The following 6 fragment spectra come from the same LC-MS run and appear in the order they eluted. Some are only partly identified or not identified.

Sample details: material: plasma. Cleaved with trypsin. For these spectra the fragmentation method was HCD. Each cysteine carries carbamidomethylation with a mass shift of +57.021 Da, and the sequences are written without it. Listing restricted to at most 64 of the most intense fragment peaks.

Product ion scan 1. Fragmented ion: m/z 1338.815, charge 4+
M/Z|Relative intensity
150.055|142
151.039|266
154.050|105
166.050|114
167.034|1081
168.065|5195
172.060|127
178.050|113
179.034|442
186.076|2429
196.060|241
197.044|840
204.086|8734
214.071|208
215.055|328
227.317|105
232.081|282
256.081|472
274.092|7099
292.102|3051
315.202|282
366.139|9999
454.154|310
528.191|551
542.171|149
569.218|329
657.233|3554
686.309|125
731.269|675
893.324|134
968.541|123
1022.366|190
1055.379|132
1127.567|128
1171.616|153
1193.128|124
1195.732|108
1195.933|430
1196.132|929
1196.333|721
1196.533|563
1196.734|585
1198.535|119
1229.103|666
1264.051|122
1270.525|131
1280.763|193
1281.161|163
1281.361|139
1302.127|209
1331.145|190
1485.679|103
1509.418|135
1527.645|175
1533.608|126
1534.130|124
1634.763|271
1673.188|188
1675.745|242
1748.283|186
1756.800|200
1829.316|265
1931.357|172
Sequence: no peptide assigned

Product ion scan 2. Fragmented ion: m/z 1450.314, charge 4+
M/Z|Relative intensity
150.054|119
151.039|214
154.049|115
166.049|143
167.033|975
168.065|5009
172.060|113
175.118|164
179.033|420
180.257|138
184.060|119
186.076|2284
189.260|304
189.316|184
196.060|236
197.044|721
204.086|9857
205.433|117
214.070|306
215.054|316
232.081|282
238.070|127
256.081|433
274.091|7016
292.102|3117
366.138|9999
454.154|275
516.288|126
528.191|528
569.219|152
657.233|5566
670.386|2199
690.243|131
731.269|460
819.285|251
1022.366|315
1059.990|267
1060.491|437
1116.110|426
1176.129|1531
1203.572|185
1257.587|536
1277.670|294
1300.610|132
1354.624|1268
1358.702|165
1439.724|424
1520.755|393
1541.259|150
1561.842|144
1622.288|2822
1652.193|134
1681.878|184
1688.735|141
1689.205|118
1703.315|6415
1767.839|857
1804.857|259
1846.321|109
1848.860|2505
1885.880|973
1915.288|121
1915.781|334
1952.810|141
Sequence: no peptide assigned

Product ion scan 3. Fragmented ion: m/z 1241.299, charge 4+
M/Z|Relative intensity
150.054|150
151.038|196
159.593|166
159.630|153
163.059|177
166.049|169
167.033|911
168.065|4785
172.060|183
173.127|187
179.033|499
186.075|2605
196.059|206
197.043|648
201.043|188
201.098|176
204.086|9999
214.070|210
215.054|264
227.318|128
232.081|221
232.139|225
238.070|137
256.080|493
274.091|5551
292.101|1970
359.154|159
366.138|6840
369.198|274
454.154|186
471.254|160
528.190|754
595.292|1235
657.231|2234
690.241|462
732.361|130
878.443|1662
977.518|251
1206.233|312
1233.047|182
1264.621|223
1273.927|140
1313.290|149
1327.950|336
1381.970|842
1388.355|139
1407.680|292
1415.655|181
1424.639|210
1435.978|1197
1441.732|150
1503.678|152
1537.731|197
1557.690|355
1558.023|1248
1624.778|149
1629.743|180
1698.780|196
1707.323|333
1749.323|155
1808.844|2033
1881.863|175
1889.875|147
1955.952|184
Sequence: SLGNVNFTVSAEALESQELCGTEVPSVPEHGR carrying about 1549 Da of N-glycan of unsettled composition
Match probability: 90%
Annotated peaks: ox HexNAc-2H2O 168.065, a2 173.127, ox HexNAc-H2O 186.075, ox HexNAc 204.086, y2 232.139, ox NeuAc-H2O 274.091, ox NeuAc 292.101, internal-SAEA 359.154, ox HexHexNAc 366.138, y3 369.198, b5 471.254, ox Hex2HexNAc 528.190, y5 595.292, ox HexHexNAcNeuAc 657.231, b7 732.361, y8 878.443, y9 977.518, Y1^3+ 1206.233, y12 1264.621, Y2^3+ 1273.927, Y3^3+ 1327.950, Y4^3+ 1381.970, y13 1424.639, Y5^3+ 1435.978, y14 1537.731, Y1^2+ 1808.844, y17 1881.863

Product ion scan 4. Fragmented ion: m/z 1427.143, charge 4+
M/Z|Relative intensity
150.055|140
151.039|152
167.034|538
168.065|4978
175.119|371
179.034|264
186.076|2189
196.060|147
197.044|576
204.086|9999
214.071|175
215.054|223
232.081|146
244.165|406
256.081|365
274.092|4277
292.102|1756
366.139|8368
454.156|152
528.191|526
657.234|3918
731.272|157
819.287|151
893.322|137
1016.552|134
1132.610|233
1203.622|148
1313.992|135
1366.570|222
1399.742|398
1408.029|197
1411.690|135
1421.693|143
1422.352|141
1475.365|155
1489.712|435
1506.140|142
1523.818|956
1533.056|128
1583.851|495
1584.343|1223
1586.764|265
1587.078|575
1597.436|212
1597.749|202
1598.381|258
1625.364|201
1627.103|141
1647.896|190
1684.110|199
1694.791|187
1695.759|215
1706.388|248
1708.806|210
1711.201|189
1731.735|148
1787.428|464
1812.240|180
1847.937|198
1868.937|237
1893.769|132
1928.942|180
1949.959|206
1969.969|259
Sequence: none found

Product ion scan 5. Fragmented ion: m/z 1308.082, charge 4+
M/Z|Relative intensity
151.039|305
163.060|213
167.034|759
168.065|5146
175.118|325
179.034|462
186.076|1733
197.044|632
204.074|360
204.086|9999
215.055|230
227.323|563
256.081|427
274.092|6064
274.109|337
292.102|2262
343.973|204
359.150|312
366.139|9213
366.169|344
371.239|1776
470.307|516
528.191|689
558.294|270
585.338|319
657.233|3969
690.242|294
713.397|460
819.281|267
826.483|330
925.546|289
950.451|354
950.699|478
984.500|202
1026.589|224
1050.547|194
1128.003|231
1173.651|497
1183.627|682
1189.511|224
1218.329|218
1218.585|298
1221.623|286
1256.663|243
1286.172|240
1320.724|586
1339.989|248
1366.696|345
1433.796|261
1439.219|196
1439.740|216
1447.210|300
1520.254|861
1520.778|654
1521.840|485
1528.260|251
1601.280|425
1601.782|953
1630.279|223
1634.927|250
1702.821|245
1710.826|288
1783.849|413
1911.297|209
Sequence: VSNQTLSLFFTVLQDVPVR plus an N-glycan near 3065 Da; its composition is open, taking the precursor as the M+1 isotope peak
Match probability: 90%
Annotated peaks: ox HexNAc-2H2O 168.065, y1 175.118, ox HexNAc-H2O 186.076, ox HexNAc 204.086, ox NeuAc-H2O 274.092, ox NeuAc 292.102, ox HexHexNAc 366.139, y3 371.239, y4 470.307, ox Hex2HexNAc 528.191, y5 585.338, ox HexHexNAcNeuAc 657.233, y6 713.397, y7 826.483, y8 925.546, y9 1026.589, y10 1173.651, Y1^2+ 1183.627, b11-NH3 1221.623, Y1+Fuc^2+ 1256.663, y11 1320.724, y12 1433.796, Y4^2+ 1447.210, Y5^2+ 1528.260

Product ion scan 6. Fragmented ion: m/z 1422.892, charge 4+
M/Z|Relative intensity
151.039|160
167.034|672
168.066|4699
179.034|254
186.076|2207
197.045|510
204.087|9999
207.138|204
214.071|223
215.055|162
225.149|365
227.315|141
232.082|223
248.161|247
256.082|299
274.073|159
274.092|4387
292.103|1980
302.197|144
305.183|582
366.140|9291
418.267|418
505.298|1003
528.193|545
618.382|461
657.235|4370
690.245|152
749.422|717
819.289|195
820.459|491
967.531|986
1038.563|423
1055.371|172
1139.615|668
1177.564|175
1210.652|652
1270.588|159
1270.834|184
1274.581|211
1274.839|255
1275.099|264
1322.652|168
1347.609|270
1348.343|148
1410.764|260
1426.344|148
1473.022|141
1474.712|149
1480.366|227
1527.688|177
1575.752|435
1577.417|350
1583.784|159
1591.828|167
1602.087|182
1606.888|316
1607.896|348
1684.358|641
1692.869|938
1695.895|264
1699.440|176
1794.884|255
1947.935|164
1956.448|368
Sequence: QLAHQSNSTNIFFSPVSIATAFAMLSLGTK plus an N-glycan near 2507 Da; its composition is open
Match probability: 90%
Annotated peaks: ox HexNAc-2H2O 168.066, ox HexNAc-H2O 186.076, ox HexNAc 204.087, y2 248.161, ox NeuAc-H2O 274.092, ox NeuAc 292.103, y3 305.183, ox HexHexNAc 366.140, y4 418.267, y5 505.298, ox Hex2HexNAc 528.193, y6 618.382, ox HexHexNAcNeuAc 657.235, y7 749.422, y8 820.459, y9 967.531, y10 1038.563, y11 1139.615, b11-NH3 1177.564, y12 1210.652, y14 1410.764, b14 1575.752, y16 1606.888, y16 iso1 1607.896, Y1^2+ 1692.869, Y4^2+ 1956.448